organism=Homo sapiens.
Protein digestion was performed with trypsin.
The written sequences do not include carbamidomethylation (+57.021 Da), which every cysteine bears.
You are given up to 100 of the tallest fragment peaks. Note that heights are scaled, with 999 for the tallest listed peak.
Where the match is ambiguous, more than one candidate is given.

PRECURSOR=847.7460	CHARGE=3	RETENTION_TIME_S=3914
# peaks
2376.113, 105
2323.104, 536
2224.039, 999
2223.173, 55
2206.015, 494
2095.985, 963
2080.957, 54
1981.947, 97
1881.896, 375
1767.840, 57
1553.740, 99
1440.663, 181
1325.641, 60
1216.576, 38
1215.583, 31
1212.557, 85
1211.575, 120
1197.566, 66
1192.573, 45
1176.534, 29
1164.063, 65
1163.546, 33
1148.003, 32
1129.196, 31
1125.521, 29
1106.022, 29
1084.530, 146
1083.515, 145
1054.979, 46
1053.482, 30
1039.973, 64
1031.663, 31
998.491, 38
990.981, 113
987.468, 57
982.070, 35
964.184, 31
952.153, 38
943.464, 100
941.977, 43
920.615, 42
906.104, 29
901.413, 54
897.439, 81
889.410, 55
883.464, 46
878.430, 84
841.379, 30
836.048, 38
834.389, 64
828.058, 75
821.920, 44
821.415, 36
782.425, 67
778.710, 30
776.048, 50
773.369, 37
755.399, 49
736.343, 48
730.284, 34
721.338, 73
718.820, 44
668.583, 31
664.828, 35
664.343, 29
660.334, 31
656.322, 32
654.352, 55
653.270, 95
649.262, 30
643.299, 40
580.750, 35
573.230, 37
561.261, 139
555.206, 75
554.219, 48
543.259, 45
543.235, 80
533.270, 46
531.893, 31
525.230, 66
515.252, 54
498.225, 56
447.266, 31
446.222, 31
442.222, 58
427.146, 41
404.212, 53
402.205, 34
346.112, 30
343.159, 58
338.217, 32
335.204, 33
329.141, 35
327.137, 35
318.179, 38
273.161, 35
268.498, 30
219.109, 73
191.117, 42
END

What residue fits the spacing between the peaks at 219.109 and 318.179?
A difference of 99.070 is observed; it matches valine (V), residue mass 99.068.

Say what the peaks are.
* 404.212 = y3
* 654.352 = y5
* 897.439 = y7
* 1083.515 = y8
* 1212.557 = y9
* 1325.641 = y10
* 1440.663 = y11
* 1553.740 = y12
* 1767.840 = y14
* 1881.896 = y15
* 990.981 = y16²⁺
* 2095.985 = y17
* 2224.039 = y18
* 2323.104 = y19
* 1197.566 = y20²⁺
* 219.109 = b2
* 318.179 = b3
* 561.261 = b5
* 660.334 = b6
* 889.410 = b8
* 1216.576 = b11
* 1039.973 = y17-NH3²⁺
* 2206.015 = y18-H2O
* 2376.113 = y20-H2O
* 543.259 = b5-H2O
* 643.299 = b6-NH3
* 1084.530 = b10-NH3
* 1125.521 = b19-NH3²⁺
* 191.117 = a2
* 533.270 = a5
* 329.141 = int. DVN
* 343.159 = int. VQD

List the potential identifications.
{"FAVQDVNDVLDLEWDQHLEQK": 0.99}

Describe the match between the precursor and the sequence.
Calculation gives m/z 847.7467, hence an error of -0.8 ppm.

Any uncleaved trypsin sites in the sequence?
None present.

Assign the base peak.
mz=2224.039; ion=y18; description=the last 18 residues (QDVNDVLDLEWDQHLEQK), charge 1+